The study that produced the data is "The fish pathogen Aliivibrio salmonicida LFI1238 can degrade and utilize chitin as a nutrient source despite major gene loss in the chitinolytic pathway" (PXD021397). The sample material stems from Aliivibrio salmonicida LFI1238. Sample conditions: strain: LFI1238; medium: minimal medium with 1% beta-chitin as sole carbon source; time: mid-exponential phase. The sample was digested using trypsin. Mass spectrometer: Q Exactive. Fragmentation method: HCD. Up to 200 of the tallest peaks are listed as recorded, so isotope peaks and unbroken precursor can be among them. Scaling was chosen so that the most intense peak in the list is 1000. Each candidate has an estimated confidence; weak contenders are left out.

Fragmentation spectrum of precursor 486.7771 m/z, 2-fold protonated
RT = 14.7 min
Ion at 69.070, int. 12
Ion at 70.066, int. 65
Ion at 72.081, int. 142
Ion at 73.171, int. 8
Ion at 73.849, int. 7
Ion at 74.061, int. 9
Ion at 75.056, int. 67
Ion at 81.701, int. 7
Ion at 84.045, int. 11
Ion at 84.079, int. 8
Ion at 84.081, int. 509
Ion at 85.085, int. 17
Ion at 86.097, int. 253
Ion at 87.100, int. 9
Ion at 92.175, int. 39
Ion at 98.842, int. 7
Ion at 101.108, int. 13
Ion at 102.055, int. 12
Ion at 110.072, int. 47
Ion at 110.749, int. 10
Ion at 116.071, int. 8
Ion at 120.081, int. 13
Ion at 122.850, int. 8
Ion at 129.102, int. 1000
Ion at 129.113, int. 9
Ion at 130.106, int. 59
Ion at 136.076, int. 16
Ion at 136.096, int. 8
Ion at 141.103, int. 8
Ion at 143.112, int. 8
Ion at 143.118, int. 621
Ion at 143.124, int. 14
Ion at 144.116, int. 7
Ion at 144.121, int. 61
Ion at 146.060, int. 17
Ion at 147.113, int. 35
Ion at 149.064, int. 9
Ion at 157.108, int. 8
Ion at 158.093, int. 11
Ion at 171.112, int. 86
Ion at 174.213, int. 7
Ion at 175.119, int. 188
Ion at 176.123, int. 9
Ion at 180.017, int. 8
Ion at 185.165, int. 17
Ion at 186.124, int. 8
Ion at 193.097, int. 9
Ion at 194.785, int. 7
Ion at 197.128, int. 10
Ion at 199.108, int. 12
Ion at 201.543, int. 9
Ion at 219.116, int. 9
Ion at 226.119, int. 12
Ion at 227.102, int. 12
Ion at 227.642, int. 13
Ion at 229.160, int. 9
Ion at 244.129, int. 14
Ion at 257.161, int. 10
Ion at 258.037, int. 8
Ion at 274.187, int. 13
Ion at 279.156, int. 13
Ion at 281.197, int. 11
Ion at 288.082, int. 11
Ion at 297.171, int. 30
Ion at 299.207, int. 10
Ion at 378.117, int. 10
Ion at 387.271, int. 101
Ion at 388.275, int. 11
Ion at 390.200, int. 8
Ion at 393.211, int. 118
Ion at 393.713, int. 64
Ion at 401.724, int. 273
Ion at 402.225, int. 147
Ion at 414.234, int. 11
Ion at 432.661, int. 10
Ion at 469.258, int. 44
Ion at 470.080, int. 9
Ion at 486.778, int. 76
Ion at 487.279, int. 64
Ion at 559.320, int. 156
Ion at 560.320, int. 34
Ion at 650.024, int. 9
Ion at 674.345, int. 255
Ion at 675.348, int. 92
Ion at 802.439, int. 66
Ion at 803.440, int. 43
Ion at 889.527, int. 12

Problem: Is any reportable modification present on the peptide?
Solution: The answer is no.

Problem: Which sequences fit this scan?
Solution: GIKDGDLVR (prob. 99%)

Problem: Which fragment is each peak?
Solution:
* 72.081 = immonium V
* 84.081 = immonium K-NH3
* 85.085 = immonium K-NH3 isotope
* 86.097 = immonium L/I
* 87.100 = immonium L/I isotope
* 101.108 = immonium K
* 129.113 = immonium R
* 143.118 = a2
* 144.121 = a2 isotope
* 157.108 = y1-H2O
* 158.093 = y1-NH3
* 171.112 = b2
* 175.119 = y1
* 176.123 = y1 isotope
* 199.108 = b4-NH3^2+
* 244.129 = int KD
* 257.161 = y2-NH3
* 274.187 = y2
* 281.197 = b3-H2O
* 288.082 = int DGD
* 299.207 = b3
* 387.271 = y3
* 388.275 = y3 isotope
* 393.211 = y7-NH3^2+
* 393.713 = y7-NH3^2+ isotope
* 401.724 = y7^2+
* 402.225 = y7^2+ isotope
* 414.234 = b4
* 486.778 = parent^2+
* 487.279 = parent^2+ isotope
* 559.320 = y5
* 560.320 = y5 isotope
* 674.345 = y6
* 675.348 = y6 isotope
* 802.439 = y7
* 803.440 = y7 isotope

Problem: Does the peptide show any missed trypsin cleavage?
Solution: Cleavage did not occur after K3; the total is 1.

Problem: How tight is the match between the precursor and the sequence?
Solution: m/z (calc) = 486.7773; error = -0.4 ppm.

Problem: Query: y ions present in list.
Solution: y1, y2, y3, y5, y6 and y7.

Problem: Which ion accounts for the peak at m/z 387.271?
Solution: Assignment for m/z 387.271: y3, i.e. the last 3 residues (LVR), charge 1+.